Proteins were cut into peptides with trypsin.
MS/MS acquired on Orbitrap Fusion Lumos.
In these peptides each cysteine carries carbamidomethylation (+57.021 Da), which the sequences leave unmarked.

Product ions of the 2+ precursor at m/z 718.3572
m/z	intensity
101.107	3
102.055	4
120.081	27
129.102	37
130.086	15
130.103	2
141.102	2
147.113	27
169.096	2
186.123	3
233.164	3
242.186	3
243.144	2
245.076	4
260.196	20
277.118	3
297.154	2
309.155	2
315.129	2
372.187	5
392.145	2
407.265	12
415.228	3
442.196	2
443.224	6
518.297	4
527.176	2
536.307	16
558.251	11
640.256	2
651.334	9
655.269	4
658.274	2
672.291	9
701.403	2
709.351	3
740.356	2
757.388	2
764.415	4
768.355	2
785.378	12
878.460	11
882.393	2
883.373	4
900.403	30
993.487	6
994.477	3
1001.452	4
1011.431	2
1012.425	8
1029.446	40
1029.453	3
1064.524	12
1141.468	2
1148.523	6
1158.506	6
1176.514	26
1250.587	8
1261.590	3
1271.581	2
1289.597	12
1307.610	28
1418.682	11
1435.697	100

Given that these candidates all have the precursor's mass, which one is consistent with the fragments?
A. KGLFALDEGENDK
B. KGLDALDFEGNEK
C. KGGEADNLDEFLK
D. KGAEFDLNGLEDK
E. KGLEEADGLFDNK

Option C. The b and y ion matches total 5 for A, 5 for B, 22 for C, 5 for D and 6 for E.

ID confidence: 99%
Assignments: 101.107 [a1]; 102.055 [immonium E]; 120.081 [immonium F]; 129.102 [y1-H2O]; 130.086 [y1-NH3]; 130.103 [y1-H2O M+1]; 147.113 [y1]; 169.096 [b2-NH3]; 186.123 [b2]; 242.186 [y2-H2O]; 243.144 [b3]; 245.076 [int DE]; 260.196 [y2]; 277.118 [int EF]; 315.129 [int GGEA]; 372.187 [b4]; 392.145 [int DEF]; 407.265 [y3]; 415.228 [a5]; 442.196 [b9-NH3 2+]; 443.224 [b5]; 518.297 [y4-H2O]; 536.307 [y4]; 558.251 [b6]; 651.334 [y5]; 655.269 [b7-NH3]; 672.291 [b7]; 709.351 [precursor-H2O 2+]; 757.388 [a8]; 764.415 [y6]; 768.355 [b8-NH3]; 785.378 [b8]; 878.460 [y7]; 882.393 [b9-H2O]; 883.373 [b9-NH3]; 900.403 [b9]; 993.487 [y8]; 1001.452 [a10]; 1011.431 [b10-H2O]; 1012.425 [b10-NH3]; 1029.446 [b10]; 1064.524 [y9]; 1148.523 [a11]; 1158.506 [b11-H2O]; 1176.514 [b11]; 1250.587 [y11]; 1271.581 [b12-H2O]; 1289.597 [b12]; 1307.610 [y12]; 1435.697 [precursor]